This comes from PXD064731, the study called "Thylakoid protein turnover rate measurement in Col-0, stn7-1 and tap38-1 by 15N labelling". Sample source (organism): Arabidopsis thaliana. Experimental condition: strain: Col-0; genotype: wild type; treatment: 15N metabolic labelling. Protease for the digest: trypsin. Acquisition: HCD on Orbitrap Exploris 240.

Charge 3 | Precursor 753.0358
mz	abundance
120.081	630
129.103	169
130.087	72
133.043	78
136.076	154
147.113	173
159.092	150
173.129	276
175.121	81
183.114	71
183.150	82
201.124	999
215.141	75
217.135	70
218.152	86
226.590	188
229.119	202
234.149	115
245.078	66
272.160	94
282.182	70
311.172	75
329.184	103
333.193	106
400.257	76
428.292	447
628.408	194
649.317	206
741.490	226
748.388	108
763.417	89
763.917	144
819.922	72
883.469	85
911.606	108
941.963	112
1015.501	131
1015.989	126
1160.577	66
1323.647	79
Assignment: NLFDETTLYDKQWQAAWK
Confidence in the match: 90%
Calculated mass: 2256.0851 Da; Bonds covered: 7 of 17; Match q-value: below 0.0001
Fragment assignments: 147.113 (y1), 333.193 (y2), 1160.577 (y9), 1323.647 (y10), 819.922 (y13^2+), 941.963 (y15^2+), 1015.501 (y16^2+), 129.103 (y1-H2O), 130.087 (y1-NH3), 120.081 (imm(F)), 136.076 (imm(Y)), 159.092 (imm(W))